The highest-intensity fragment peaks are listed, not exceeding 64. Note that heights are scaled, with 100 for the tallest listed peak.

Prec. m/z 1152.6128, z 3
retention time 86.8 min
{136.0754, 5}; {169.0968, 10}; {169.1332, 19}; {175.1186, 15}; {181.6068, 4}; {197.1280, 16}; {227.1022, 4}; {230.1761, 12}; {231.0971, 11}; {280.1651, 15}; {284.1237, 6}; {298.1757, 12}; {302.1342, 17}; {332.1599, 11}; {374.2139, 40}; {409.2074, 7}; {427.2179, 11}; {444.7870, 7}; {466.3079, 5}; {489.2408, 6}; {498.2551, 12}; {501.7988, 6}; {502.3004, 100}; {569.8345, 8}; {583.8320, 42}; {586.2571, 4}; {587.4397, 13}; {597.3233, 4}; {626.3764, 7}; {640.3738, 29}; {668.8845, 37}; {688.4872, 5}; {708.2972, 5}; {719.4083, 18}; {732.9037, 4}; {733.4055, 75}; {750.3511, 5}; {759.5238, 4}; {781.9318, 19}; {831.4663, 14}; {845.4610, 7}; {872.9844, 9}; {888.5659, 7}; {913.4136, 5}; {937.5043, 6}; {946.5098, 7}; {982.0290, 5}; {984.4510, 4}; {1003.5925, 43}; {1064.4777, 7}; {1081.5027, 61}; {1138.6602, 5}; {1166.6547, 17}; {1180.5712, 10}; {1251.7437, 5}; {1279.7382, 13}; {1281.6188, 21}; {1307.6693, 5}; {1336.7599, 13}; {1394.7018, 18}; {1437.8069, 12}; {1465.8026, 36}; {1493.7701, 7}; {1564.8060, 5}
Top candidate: [TMT6plex]-K[TMT6plex]TAEDYLGEPVTEAVITVPAYFNDAQR
Match confidence: very strong
Other possibilities: none
Chemical formula: C150[13C]8H245N35[15N]2O49
Theoretical neutral mass: 3454.8026 Da
Mass error: +4.0 ppm
Share of listed intensity explained: 91%
Cleavages seen: 23 of 26
Source protein: Chaperone protein DnaK (dnaK, P0A6Z0)
Location: 125-151
Precursor neutral mass: 3454.817 Da
Residues whose order the peaks leave open: T12-E13, F22-N23, A25-Q26
Peak identities: 136.0754 = Imm-Y; 169.0968 = internal-PA; 169.1332 = internal-PV-CO; 175.1186 = y1; 197.1280 = internal-PV; 227.1022 = internal-EP; 231.0971 = internal-TE; 280.1651 = internal-PVT-H2O; 284.1237 = internal-GEP; 298.1757 = internal-PVT; 302.1342 = internal-TAE; 332.1599 = internal-PAY; 374.2139 = y3; 427.2179 = internal-EPVT; 444.7870 = b4++; 489.2408 = y4; 498.2551 = internal-PVTEA; 502.3004 = b5++; 583.8320 = b6++; 586.2571 = y5-NH3; 587.4397 = b1; 640.3738 = b7++; 668.8845 = b8++; 688.4872 = b2; 733.4055 = b9++; 750.3511 = y6; 759.5238 = b3; 781.9318 = b10++; 831.4663 = b11++; 872.9844 = b12-H2O++; 888.5659 = b4; 913.4136 = y7; 937.5043 = b13-H2O++; 946.5098 = b13++; 982.0290 = b14++; 984.4510 = y8; 1003.5925 = b5; 1064.4777 = y9-NH3; 1081.5027 = y9; 1138.6602 = a6; 1166.6547 = b6; 1180.5712 = y10; 1251.7437 = a7; 1279.7382 = b7; 1281.6188 = y11; 1336.7599 = b8; 1394.7018 = y12; 1437.8069 = a9; 1465.8026 = b9; 1493.7701 = y13; 1564.8060 = y14

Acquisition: Species: Escherichia coli. The protease used was trypsin. Instrument = Orbitrap Fusion; fragmentation = HCD.